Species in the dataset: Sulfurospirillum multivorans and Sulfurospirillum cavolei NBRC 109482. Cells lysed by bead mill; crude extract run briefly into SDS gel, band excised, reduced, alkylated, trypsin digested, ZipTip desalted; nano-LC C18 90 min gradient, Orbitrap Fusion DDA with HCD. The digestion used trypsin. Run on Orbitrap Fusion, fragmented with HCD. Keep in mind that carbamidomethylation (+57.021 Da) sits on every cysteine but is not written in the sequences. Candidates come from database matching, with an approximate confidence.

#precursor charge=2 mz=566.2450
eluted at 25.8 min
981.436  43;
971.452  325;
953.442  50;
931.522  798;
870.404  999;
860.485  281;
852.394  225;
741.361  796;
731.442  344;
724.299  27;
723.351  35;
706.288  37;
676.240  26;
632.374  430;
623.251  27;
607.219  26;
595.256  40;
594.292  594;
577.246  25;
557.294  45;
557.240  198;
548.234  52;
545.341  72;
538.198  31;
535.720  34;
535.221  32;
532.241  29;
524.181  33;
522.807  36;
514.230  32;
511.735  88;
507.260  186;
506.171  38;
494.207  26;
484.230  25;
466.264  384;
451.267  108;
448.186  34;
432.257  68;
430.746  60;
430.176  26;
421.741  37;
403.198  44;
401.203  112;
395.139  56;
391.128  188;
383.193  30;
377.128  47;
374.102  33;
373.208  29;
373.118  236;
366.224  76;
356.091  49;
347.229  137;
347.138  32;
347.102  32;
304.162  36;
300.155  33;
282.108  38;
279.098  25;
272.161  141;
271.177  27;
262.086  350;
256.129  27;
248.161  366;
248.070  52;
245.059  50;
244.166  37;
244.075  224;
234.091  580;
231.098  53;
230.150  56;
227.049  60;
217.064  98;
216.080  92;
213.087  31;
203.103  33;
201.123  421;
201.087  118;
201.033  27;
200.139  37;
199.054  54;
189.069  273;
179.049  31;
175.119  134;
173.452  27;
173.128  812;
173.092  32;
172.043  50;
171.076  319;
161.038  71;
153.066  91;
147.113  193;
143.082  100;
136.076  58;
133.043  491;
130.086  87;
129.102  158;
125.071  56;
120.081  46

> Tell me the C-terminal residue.
Lysine [K].

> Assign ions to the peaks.
Imm-F (120.08); y1-H2O (129.10); y1-NH3 (130.09); a1 (133.04); y1 (147.11); int VT-CO (173.13); int VT (201.12); int TE-CO (203.10); int TE-H2O (213.09); y2-H2O (230.15); int TE (231.10); a2 (234.09); b2-H2O (244.08); int SC (248.07); y2 (248.16); b2 (262.09); int SCV (347.14); y3 (347.23); b3-H2O (373.12); int FSC-H2O (377.13); b3 (391.13); int FSC (395.14); int SCVT (448.19); int FSCV (494.21); y4 (507.26); int EFSC (524.18); b4 (538.20); parent-H2O++ (557.24); y5 (594.29); b5-H2O (607.22); y6-H2O (723.35); y6 (741.36); y7-H2O (852.39); y7 (870.40); y8-H2O (953.44); y8 (971.45)

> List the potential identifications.
CTEFSCVTK (very strong)

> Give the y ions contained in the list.
y1, y2, y3, y4, y5, y6, y7 and y8.

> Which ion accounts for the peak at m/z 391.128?
The m/z 391.128 peak is b3, meaning the first 3 residues (CTE), charge 1+.

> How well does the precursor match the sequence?
We calculate m/z 566.2441, so the error is +1.6 ppm.

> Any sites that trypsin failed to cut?
It has none.